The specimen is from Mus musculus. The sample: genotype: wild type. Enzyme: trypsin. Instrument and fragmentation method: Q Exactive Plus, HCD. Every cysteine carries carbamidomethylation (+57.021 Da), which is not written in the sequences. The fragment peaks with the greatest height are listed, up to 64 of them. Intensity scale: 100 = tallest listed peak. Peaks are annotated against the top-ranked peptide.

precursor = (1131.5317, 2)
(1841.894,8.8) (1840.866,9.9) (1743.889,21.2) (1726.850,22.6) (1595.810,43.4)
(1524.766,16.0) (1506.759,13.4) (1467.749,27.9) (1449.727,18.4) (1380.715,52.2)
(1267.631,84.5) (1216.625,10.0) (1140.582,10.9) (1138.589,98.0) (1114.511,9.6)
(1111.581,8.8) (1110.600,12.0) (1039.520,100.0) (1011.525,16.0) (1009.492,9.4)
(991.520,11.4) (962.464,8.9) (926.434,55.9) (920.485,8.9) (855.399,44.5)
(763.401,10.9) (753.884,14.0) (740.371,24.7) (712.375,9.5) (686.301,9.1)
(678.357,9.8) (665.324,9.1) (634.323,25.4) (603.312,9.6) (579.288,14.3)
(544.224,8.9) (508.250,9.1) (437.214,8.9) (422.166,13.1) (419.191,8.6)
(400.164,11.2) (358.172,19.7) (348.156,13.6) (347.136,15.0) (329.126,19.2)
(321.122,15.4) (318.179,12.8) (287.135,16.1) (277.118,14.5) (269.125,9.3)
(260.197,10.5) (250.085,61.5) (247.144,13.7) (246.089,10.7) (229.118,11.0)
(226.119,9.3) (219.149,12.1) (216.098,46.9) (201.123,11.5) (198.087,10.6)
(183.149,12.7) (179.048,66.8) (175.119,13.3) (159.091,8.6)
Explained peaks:
y1: 179.048
int NT-18: 198.087
int LS: 201.123
int NT: 216.098
int VE: 229.118
int MN: 246.089
y2: 250.085
int NTA-18: 269.125
b2: 277.118
int NTA: 287.135
y3: 321.122
int MNT-18: 329.126
int MNT: 347.136
b3: 348.156
int NTAA: 358.172
y4: 422.166
int HDAL: 437.214
b6: 603.312
b12(2+): 634.323
a7: 712.375
b7: 740.371
b15-18(2+): 753.884
b8: 855.399
b9: 926.434
b19-18(2+): 962.464
a10: 1011.525
b10: 1039.520
a11: 1110.600
b11: 1138.589
b12: 1267.631
b13: 1380.715
b14-18: 1449.727
b14: 1467.749
b15-18: 1506.759
b15: 1524.766
b16: 1595.810
b17: 1726.850
Proposed peptides:
#1 FEALAAHDALVELSGAMNTAAC 0.98
Mods: only the fixed ones
Calculated mass: 2261.0457 Da
Precursor error: +1.4 ppm
Explained intensity: 78%
Cleavages seen: 18 of 21
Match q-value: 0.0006
Protein match: Fumarate hydratase, mitochondrial (Fh, P97807)
Observed mass: 2261.049 Da